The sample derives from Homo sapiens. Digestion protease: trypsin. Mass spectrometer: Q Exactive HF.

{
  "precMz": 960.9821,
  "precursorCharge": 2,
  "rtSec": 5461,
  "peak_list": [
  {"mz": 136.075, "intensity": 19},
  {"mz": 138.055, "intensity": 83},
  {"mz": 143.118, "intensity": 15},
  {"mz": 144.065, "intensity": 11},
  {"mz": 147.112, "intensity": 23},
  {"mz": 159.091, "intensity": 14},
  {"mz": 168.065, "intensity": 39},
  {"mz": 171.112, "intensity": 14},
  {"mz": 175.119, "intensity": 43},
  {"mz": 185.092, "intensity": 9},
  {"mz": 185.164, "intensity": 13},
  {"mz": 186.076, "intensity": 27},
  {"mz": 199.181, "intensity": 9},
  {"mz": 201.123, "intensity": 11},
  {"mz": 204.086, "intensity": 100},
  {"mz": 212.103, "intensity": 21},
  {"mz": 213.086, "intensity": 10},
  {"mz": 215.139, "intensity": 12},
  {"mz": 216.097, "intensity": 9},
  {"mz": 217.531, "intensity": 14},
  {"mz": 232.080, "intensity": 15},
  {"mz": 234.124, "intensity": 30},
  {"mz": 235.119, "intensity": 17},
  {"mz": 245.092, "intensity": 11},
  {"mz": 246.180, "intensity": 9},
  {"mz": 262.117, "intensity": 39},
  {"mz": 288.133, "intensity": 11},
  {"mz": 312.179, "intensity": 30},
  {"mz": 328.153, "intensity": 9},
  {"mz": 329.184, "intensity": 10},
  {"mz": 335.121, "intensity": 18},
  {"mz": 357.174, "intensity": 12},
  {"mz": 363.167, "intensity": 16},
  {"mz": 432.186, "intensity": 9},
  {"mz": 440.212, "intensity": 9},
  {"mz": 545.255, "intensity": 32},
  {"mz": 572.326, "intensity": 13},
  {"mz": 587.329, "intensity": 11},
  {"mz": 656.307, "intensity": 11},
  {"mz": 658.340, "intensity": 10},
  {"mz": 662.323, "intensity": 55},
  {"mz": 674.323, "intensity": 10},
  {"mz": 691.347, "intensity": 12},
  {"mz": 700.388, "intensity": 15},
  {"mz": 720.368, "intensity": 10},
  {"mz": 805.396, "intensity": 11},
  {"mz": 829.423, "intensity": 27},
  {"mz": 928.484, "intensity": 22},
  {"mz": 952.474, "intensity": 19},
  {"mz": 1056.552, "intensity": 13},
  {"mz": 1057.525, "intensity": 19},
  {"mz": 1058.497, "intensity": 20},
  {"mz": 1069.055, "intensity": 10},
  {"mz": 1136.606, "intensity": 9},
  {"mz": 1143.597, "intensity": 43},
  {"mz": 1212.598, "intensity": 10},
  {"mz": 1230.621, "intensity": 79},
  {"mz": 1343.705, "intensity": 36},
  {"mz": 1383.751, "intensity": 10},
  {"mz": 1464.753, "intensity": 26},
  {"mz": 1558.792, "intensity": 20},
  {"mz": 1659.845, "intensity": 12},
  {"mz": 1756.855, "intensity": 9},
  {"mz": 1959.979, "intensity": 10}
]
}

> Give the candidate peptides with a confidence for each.
1. NFTSQLSSQVEQFLHR	very strong

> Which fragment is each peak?
y10 1230.621; y9 1143.597; y1 175.119; b2 262.117; y11 1343.705; y2 312.179; a2 234.124; y6 829.423; y7 928.484; y13 1558.792; precursor-17^2+ 952.474; b3 363.167; y5 700.388; y4 572.326; y8 1056.552; y14 1659.845; b6 691.347; QVE internal 357.174; b2-17 245.092; b6-17 674.323; y10-18 1212.598; SQL internal 329.184; b4-18 432.186